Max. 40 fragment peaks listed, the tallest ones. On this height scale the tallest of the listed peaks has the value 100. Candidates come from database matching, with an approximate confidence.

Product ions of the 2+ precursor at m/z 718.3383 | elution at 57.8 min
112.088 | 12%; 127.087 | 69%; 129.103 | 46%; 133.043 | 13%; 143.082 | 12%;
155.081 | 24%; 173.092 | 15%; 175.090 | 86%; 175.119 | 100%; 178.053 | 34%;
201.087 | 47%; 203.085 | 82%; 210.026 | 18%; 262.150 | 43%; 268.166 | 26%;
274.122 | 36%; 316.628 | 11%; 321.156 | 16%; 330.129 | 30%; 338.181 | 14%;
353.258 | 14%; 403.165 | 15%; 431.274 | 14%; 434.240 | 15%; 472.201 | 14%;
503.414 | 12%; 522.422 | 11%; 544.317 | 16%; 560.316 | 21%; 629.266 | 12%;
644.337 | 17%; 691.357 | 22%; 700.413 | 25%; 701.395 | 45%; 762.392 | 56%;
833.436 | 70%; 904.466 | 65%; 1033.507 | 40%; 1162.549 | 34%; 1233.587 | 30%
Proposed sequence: AMAEEAAAMEKQR [99%]
PTMs: none; Formula: C57H98N18O21S2; Monoisotopic mass: 1434.6595 Da; Cleavages seen: 10 of 12; Precursor neutral mass: 1434.662 Da; Residues whose order the peaks leave open: A1-M2, K11-Q12
Interpreted peaks:
y1: 175.119
a2: 175.090
b2: 203.085
y7: 833.436
y8: 904.466
y6: 762.392
internal-AE: 201.087
y9: 1033.507
b3: 274.122
y10: 1162.549
internal-AEE: 330.129
y11: 1233.587
y5: 691.357
y4: 560.316
b4: 403.165
internal-AE-CO: 173.092
y3: 431.274
internal-AA: 143.082
immonium R-NH3: 112.088

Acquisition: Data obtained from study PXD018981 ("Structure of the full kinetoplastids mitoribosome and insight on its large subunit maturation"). Organisms in this study: Leishmania tarentolae and Trypanosoma cruzi cruzi. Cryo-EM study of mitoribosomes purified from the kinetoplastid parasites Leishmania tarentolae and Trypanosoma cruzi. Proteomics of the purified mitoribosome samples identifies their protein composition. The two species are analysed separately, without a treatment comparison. Peptides were produced with trypsin as the protease. Recorded with HCD fragmentation (instrument: Q Exactive).